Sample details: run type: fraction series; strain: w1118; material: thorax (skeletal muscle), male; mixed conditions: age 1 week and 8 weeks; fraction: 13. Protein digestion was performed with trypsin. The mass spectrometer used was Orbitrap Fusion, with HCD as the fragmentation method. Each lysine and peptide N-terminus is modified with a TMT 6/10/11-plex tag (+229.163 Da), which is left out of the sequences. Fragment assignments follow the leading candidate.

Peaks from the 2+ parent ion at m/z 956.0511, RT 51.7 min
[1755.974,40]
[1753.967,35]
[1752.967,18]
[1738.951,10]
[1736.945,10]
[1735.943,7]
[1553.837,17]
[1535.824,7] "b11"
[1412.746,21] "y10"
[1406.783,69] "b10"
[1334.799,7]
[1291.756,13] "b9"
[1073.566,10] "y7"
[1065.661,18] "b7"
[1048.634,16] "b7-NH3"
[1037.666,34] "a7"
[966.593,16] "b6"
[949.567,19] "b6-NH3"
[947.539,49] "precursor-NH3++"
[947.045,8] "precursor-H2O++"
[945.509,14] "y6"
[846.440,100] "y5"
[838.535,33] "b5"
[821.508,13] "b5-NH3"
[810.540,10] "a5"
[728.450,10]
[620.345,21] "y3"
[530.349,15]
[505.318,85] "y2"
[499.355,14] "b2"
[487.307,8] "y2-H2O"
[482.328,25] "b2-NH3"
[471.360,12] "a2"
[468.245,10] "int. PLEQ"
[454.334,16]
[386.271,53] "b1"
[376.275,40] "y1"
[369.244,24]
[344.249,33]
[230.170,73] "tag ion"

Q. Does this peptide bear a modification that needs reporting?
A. Negative.

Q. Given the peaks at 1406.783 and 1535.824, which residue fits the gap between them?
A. Observed 129.041, residue mass 129.043, matched to glutamate (E).

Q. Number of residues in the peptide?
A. A total of 12 residues.

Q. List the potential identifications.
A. RIPLEQVPEDEK, confident, 99%

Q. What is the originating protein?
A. 1-Acylglycerol-3-phosphate O-acyltransferase 3, isoform E (Agpat3, D5AEK7), residues 272 to 283.

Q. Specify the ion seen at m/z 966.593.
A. m/z 966.593, ion b6, the first 6 residues (RIPLEQ), charge 1+.

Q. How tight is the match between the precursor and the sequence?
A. The calculated m/z is 956.0512, so the error is -0.1 ppm.